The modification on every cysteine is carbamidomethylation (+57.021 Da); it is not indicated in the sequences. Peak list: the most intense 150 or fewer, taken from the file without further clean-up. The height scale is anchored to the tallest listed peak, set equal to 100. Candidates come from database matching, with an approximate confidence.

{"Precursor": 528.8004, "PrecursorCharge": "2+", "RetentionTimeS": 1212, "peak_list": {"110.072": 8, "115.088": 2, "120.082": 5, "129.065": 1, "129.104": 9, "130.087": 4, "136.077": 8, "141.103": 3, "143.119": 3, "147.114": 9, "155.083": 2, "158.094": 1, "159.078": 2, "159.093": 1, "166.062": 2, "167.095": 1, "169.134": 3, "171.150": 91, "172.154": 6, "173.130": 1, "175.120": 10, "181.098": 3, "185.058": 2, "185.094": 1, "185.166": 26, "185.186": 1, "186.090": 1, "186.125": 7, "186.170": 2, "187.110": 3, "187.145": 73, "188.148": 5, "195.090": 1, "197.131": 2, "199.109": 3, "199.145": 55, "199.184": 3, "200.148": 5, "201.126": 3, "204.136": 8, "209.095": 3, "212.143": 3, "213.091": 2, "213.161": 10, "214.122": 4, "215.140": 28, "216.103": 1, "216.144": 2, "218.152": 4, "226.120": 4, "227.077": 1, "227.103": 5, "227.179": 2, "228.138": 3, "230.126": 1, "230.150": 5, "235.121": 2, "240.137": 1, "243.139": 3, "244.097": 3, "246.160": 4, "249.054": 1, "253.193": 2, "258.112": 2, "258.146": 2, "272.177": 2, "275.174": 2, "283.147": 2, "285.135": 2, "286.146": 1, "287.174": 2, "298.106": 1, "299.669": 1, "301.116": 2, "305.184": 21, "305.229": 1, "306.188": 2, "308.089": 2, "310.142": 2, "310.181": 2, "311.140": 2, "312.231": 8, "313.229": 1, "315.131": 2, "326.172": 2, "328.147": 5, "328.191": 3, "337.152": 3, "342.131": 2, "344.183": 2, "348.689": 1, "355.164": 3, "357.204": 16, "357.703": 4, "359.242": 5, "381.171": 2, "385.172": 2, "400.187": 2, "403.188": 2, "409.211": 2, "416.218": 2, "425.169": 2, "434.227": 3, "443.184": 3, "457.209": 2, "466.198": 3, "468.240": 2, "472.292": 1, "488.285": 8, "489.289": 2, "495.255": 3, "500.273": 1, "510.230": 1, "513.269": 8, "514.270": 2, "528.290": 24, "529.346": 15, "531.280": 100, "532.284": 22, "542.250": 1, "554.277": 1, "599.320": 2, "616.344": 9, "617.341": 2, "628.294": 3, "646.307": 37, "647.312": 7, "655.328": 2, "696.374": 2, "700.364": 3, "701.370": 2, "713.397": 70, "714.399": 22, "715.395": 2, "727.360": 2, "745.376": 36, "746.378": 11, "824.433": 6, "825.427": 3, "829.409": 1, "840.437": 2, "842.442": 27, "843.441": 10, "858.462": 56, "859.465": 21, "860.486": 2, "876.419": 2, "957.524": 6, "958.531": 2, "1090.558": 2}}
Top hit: VVIVDPETGK
How sure: 99%
Monoisotopic mass: 1055.5863 Da; Precursor error: -0.0 ppm; Cleavages seen: 9 of 9; Residues whose order the peaks leave open: none
Identified fragments: [(531.280, "y5"), (171.150, "a2"), (858.462, "y8"), (199.145, "b2"), (646.307, "y6"), (745.376, "y7"), (185.166, "int VI-CO"), (532.284, "y5 isotope"), (305.184, "y3"), (859.465, "y8 isotope"), (746.378, "y7 isotope"), (213.161, "int VI"), (129.104, "y1-H2O"), (147.114, "y1"), (513.269, "y5-H2O"), (312.231, "b3"), (204.136, "y2"), (647.312, "y6 isotope"), (186.125, "y2-H2O"), (172.154, "a2 isotope"), (957.524, "y9"), (227.103, "int PE"), (200.148, "b2 isotope"), (130.087, "y1-NH3"), (328.191, "int IVD"), (628.294, "y6-H2O"), (434.227, "y4"), (199.109, "int PE-CO"), (187.110, "y2-NH3"), (209.095, "int PE-H2O"), (727.360, "y7-H2O"), (514.270, "y5-H2O isotope"), (342.131, "int DPE"), (287.174, "y3-H2O"), (958.531, "y9 isotope"), (306.188, "y3 isotope"), (416.218, "y4-H2O"), (159.078, "int TG"), (385.172, "int PETG")]
Probable co-eluting peptide: TLEPQELAR, charge 2, m/z 528.79; its peaks: y1 175.120, b2 215.140, b3 344.183, y3 359.242, y4 488.285, y5 616.344, y6 713.397, y7 842.442

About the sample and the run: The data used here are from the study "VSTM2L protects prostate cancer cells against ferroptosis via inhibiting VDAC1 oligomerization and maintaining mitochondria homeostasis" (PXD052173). This sample is of Homo sapiens origin. The sample: strain: LNCaP; material: cells; health: prostate cancer; genotype: overexpression of Flag-VDAC1; treatment: anti-Flag pull-down of VDAC1; extract: anti-Flag immunoprecipitate, gel bands. Digested with trypsin. Instrument and fragmentation method: Q Exactive HF, HCD.